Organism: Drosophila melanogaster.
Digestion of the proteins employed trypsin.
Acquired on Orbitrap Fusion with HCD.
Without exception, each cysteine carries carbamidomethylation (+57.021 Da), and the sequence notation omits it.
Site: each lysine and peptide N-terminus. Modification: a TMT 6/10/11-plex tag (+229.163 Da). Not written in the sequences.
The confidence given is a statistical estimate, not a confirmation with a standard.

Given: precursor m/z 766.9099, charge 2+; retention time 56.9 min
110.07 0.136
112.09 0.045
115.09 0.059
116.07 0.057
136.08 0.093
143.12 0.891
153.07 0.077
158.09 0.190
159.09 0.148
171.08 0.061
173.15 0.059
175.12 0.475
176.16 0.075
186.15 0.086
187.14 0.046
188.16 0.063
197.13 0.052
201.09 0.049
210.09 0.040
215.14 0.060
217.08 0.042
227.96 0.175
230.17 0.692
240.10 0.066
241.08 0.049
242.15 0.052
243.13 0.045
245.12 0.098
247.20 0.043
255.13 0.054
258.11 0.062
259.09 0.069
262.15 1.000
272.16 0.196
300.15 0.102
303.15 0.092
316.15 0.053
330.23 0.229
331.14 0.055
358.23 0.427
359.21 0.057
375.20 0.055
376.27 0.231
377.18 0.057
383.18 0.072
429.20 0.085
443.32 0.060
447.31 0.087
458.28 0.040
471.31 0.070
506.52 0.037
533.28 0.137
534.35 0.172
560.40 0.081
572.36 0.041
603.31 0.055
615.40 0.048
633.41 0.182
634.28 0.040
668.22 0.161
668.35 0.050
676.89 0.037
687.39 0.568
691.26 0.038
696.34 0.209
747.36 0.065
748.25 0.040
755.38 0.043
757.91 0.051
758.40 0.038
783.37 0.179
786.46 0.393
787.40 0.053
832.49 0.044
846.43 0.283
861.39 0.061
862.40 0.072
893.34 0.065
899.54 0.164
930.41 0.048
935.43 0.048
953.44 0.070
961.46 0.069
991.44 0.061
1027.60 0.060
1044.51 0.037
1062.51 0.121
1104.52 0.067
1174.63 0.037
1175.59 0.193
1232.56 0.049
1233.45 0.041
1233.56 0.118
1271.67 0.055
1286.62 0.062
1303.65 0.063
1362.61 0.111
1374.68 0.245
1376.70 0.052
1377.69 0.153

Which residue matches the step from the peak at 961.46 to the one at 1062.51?
With a residue mass of 101.05, threonine (T) matches the gap of 101.05.

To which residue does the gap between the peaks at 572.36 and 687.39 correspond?
The interval measures 115.03 and matches aspartate (D), residue mass 115.03.

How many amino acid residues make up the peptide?
The peptide has 11 residues.

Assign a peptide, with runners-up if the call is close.
QITDVIQEDSR
Confidence in the match: secure

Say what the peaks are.
175.12,y1+ +R
262.15,y2+ +S
377.18,y3+ +D
634.28,y5+ +QE
747.36,y6+ +I
846.43,y7+ +V
961.46,y8+ +D
1062.51,y9+ +T
1175.59,y10+ +I
358.23,b1+ +Q
471.31,b2+ +I
572.36,b3+ +T
687.39,b4+ +D
786.46,b5+ +V
899.54,b6+ +I
1027.60,b7+ +Q
1271.67,b9+ +ED
158.09,y1-NH3+
245.12,y2-NH3+
330.23,a1+
443.32,a2+
757.91,prec-H2O++
758.40,prec-NH3++
316.15,internal TDV
112.09,imm R-NH3
230.17,tag ion

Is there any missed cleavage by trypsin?
No, none.